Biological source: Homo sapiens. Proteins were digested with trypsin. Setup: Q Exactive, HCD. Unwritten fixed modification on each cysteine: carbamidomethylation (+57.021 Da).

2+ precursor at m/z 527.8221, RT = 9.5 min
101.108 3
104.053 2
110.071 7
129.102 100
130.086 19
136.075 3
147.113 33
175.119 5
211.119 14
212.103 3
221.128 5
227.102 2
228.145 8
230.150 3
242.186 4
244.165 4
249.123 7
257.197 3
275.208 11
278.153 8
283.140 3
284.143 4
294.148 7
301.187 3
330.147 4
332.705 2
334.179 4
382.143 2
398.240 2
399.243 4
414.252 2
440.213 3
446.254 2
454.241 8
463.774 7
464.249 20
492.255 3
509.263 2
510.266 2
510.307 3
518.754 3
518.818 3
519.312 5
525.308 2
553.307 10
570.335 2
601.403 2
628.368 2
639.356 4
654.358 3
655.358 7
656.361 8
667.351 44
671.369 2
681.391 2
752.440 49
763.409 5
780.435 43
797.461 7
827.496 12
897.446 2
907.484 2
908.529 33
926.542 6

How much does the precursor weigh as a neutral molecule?
The expression (m/z − 1.00728) × 2 evaluates to 1053.630 Da.

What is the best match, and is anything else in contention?
ARPEVNLKK (near certain)

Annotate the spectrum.
y1-H2O	129.102
a7	752.440
b6	667.351
b7	780.435
b8	908.529
y1	147.113
y1-NH3	130.086
b2-NH3	211.119
y7	827.496
y2	275.208
b5	553.307
b2	228.145
b4	454.241
precursor-NH3^2+	519.312
b7-NH3	763.409
internal LK	242.186
a6	639.356
b6^2+	334.179
precursor-H2O^2+	518.818
internal PEVN	440.213
y2-H2O	257.197
immonium K	101.108
b8-NH3^2+	446.254
y7^2+	414.252
internal PEVNLK	681.391
internal PE	227.102
y5	601.403

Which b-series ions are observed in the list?
b2, b4, b5, b6, b7 and b8.

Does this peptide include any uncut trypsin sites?
No cut occurred after K8, so the count is 1.